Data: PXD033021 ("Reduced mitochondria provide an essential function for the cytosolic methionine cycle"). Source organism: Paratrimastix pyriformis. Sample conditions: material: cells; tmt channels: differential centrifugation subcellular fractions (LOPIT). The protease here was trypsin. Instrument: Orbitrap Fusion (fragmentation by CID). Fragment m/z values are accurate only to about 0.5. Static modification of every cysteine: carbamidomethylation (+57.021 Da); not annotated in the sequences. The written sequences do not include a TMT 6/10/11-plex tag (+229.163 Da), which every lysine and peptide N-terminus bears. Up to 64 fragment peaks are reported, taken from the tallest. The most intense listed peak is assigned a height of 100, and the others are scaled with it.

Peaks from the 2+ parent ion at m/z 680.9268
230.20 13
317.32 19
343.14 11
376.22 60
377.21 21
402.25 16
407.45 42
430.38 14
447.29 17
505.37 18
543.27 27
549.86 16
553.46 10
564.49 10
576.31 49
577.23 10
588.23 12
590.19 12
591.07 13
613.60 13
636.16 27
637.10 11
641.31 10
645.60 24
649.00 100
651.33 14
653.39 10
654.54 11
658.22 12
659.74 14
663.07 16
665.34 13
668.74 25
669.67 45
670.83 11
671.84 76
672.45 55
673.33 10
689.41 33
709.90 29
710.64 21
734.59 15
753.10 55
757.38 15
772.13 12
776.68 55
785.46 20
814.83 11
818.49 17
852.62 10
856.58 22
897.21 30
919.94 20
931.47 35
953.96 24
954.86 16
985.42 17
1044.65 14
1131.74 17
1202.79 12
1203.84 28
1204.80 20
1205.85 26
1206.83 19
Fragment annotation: 376.22 [y1], 505.37 [y2], 576.31 [y3], 689.41 [y4], 818.49 [y5], 931.47 [y6], 1044.65 [y7], 317.32 [b1], 430.38 [b2], 543.27 [b3], 785.46 [b5], 856.58 [b6], 985.42 [b7], 402.25 [a2], 671.84 [precursor-H2O^2], 377.21 [y1 iso1], 577.23 [y3 iso1]
Best hit: SILELAEK
ID confidence: secure
Share of listed intensity explained: 32% | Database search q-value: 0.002 | Species: Paratrimastix pyriformis